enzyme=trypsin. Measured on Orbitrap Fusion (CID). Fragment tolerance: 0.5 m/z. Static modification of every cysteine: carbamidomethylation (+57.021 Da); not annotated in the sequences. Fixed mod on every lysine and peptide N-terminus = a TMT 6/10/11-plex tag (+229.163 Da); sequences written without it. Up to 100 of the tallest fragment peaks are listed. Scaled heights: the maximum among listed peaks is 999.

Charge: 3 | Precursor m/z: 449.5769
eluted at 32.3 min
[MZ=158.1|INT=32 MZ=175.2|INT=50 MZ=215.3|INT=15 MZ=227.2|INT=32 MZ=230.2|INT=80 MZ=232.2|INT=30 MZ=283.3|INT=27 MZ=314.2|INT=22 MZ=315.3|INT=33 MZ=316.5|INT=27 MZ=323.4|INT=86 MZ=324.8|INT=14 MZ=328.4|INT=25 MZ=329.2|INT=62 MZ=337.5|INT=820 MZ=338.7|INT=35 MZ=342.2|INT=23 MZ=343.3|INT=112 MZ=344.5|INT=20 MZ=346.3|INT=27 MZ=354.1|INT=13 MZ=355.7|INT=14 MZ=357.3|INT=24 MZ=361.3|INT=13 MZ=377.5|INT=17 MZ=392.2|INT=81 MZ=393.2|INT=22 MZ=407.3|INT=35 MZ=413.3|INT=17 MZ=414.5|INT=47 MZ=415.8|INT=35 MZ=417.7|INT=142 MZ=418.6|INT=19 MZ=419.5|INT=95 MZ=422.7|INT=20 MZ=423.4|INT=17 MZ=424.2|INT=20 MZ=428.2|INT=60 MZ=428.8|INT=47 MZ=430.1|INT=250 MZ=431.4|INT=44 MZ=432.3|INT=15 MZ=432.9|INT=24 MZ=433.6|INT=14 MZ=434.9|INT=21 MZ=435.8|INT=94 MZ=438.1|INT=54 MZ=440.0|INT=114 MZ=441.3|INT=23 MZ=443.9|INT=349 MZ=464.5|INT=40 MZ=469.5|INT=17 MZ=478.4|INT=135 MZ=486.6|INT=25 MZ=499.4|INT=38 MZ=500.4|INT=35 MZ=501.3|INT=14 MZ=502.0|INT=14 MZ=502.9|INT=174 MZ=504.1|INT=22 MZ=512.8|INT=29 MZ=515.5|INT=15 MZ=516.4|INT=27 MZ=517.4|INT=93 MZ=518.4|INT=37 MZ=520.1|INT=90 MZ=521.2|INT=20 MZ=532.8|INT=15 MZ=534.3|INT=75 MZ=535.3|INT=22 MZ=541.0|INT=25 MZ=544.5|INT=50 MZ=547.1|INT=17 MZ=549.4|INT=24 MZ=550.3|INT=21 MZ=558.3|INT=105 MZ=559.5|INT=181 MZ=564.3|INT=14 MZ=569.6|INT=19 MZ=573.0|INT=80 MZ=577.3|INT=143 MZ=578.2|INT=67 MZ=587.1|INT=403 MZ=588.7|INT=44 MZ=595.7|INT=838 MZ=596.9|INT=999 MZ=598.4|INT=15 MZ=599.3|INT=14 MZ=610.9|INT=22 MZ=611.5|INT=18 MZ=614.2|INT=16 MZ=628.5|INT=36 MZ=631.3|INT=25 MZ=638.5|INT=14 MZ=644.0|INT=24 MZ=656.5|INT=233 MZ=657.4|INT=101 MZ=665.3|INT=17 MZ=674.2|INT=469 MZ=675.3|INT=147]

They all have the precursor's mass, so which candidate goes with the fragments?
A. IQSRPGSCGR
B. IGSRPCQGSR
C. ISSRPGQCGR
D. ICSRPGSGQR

C, sequence ISSRPGQCGR. For the b and y ions, the match counts are 10 for A, 4 for B, 16 for C and 6 for D.

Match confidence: 99%
Marked peaks:
m/z 175.2: y1
m/z 232.2: y2
m/z 315.3: a1
m/z 337.5: b4^2 or y6^2
m/z 343.3: b1
m/z 392.2: y3
m/z 393.2: y3 M+1
m/z 443.9: prec-18^3
m/z 478.4: b7^2
m/z 502.9: y9^2
m/z 517.4: b3
m/z 518.4: b3 M+1
m/z 520.1: y4
m/z 521.2: y4 M+1
m/z 558.3: b8^2
m/z 577.3: y5
m/z 578.2: y5 M+1
m/z 587.1: b9^2
m/z 656.5: b4-17
m/z 657.4: b4-17 M+1
m/z 674.2: y6
m/z 675.3: y6 M+1